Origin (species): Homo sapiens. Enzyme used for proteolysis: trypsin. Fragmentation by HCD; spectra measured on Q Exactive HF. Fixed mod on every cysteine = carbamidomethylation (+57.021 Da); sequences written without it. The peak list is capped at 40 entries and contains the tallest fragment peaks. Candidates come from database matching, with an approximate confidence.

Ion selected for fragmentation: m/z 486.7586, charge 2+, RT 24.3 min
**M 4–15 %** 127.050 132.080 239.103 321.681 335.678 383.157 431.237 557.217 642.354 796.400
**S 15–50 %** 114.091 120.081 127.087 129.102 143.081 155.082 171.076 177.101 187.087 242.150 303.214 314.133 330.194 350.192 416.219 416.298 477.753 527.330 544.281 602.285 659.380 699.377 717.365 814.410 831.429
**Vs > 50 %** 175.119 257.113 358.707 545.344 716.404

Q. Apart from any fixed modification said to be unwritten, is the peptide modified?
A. Yes. To report: formylation on the N-terminus.

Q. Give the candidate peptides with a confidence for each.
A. {"[Formyl]-LDGNEIKR": "90%"}

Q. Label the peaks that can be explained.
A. 175.119 = y1, 303.214 = y2, 416.298 = y3, 545.344 = y4, 659.380 = y5, 330.194 = y5++, 716.404 = y6, 358.707 = y6++, 831.429 = y7, 416.219 = y7++, 257.113 = b2, 314.133 = b3, 557.217 = b5, 527.330 = y4-H2O, 642.354 = y5-NH3, 321.681 = y5-NH3++, 699.377 = y6-NH3, 350.192 = y6-NH3++, 814.410 = y7-NH3, 239.103 = b2-H2O, 114.091 = a1, 477.753 = parent-H2O++

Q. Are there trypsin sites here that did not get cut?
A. Missed cleavages: 1; C-terminal to K7.

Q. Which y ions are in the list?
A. y1, y2, y3, y4, y5, y6 and y7.

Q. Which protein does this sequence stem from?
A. Fibromodulin (FMOD, Q06828), residues 350 to 357.

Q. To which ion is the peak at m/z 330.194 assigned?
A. At m/z 330.194 the ion is y5++, which denotes the last 5 residues (NEIKR), charge 2+.